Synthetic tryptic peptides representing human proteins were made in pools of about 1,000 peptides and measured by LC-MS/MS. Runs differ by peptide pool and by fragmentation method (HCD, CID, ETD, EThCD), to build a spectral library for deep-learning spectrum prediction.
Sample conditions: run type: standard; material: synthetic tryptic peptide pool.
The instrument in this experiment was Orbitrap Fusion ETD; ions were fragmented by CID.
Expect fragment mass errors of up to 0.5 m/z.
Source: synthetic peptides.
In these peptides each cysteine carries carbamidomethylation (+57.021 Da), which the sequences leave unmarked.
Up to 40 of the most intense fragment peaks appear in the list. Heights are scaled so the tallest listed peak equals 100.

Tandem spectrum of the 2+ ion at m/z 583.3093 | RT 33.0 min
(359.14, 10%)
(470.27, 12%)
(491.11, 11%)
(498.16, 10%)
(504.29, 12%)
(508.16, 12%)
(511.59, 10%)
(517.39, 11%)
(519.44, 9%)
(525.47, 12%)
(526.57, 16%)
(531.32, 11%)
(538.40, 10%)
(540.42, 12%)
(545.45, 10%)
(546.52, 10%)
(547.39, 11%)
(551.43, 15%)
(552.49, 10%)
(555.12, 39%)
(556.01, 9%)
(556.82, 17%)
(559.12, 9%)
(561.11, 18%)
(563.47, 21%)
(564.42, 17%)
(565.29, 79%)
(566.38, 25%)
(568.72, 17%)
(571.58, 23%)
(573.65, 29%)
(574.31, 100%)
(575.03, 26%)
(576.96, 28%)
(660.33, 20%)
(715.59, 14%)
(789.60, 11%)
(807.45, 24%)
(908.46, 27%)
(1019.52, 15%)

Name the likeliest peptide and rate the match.
#1 GTVTFEDVAVK (near certain, 99%)

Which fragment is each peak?
359.14 [b4], 504.29 [y9(2+)], 531.32 [y5], 555.12 [y10(2+)], 574.31 [precursor-H2O(2+)], 660.33 [y6], 807.45 [y7], 908.46 [y8], 1019.52 [b10]

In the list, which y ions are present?
y5, y6, y7, y8, y9 and y10.

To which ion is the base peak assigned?
For m/z 574.31, the assignment is precursor-H2O(2+): the whole peptide after loss of water.

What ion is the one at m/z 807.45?
The peak at m/z 807.45 comes from y7, that is, the last 7 residues (FEDVAVK), charge 1+.